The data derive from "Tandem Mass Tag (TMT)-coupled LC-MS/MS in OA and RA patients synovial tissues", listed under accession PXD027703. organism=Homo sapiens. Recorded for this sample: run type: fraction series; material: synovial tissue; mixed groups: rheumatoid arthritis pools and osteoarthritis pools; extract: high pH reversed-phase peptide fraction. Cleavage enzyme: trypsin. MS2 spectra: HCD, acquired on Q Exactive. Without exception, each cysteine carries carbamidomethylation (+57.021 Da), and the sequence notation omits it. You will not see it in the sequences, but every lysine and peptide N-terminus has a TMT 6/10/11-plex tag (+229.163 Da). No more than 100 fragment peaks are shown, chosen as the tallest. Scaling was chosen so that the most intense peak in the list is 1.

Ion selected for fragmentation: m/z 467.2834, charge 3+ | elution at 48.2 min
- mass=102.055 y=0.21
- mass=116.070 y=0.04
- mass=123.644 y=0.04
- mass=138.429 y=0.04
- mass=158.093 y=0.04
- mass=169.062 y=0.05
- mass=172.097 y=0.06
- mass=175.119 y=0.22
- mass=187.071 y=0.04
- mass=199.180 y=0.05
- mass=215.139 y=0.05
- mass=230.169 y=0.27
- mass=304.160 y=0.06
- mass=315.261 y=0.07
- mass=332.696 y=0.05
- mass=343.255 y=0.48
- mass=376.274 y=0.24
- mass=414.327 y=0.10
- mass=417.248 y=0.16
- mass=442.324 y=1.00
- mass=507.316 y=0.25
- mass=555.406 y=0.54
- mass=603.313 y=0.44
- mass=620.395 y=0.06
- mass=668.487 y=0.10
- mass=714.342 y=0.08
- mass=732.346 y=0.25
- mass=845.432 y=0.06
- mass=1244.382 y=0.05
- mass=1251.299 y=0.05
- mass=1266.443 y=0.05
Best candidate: LVILEGELER
ID confidence: very high, 99%
Mods: only the fixed ones
Chemical formula: C60[13C]4H111N14[15N]O19
Calculated monoisotopic mass: 1398.8285 Da
Precursor error: -0.1 ppm
Share of listed intensity explained: 80%
Bond coverage: 8 of 9
Precursor neutral mass: 1398.828 Da
Stretches of unproven order: G6-E7
Annotated peaks:
y1 175.12
y2 304.16
y3 417.25
y5 603.31
y6 732.35
y7 845.43
b1 343.26
b2 442.32
b3 555.41
b4 668.49
y1-NH3 158.09
y6-H2O 714.34
a1 315.26
a2 414.33
internal EG-H2O 169.06
internal EG 187.07
imm E 102.06
whole tag 230.17